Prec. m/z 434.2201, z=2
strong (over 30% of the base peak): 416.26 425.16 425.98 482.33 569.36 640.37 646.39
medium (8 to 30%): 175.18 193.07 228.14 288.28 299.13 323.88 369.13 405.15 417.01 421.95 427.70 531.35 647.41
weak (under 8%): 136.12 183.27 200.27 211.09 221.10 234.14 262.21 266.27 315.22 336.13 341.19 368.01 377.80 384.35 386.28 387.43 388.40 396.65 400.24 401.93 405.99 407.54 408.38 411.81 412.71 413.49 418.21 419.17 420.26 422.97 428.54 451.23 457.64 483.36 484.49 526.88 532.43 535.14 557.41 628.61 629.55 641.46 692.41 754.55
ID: LNASGYSR
Estimated probability: 99%
Formula: C36H58N12O13
Mass error: +1.2 ppm
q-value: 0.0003
Observed mass: 866.426 Da
Fragment annotation: 175.18 y(1); 262.21 y(2); 482.33 y(4); 569.36 y(5); 640.37 y(6); 228.14 b(2); 299.13 b(3); 386.28 b(4); 211.09 b(2)-NH3; 200.27 a(2); 136.12 Imm-Y; 483.36 y(4) 13C; 641.46 y(6) 13C

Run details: Species in the dataset: Bathymodiolus thermophilus and Bathymodiolus azoricus. The sample: material: gill tissue. The proteins underwent trypsin digestion. MS2 resolution: low (0.5 m/z tolerance).